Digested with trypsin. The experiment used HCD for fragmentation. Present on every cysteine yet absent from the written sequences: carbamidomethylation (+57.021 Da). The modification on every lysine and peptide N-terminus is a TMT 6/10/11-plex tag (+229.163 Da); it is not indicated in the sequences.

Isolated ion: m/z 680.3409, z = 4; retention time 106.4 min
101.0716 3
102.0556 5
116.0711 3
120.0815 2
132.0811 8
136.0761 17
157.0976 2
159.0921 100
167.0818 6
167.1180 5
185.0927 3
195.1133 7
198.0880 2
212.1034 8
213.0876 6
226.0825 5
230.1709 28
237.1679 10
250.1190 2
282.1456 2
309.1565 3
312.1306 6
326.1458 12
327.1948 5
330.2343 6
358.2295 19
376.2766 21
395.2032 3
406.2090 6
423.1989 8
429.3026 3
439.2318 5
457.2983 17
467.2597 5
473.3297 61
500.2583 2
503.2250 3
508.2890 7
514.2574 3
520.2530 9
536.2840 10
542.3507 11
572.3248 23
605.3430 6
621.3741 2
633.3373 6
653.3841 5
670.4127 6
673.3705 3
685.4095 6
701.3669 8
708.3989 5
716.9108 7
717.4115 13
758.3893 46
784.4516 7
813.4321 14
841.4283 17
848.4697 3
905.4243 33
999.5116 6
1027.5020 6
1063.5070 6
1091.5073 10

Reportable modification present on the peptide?
Yes. What should be reported: oxidation on M6 and phosphorylation on S17.

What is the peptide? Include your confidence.
QVDEGM(ox)WPPPNNLLNQS(ph)PK [99%]

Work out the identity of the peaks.
101.07	imm. Q
102.06	imm. E
159.09	imm. W
167.12	int(PP-28)
195.11	int(PP)
212.10	int(PN)
230.17	whole tag
237.17	y2(2+)
309.16	int(PPN)
326.15	int(PNN)
330.23	a1
358.23	b1
376.28	y1
406.21	int(PPPN)
423.20	int(PPNN)
429.30	a2
439.23	int(PNNL)
457.30	b2
473.33	y2
520.25	int(PPPNN)
536.28	int(PPNNL)
542.35	y3-98
572.32	b3
633.34	int(PPPNNL)
670.41	y4-98
673.37	a4
701.37	b4
716.91	y11-98(2+)
758.39	b5
784.45	y5-98
841.43	b6-64
905.42	b6
1027.50	b7-64
1063.51	a7
1091.51	b7

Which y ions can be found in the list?
y1 and y2.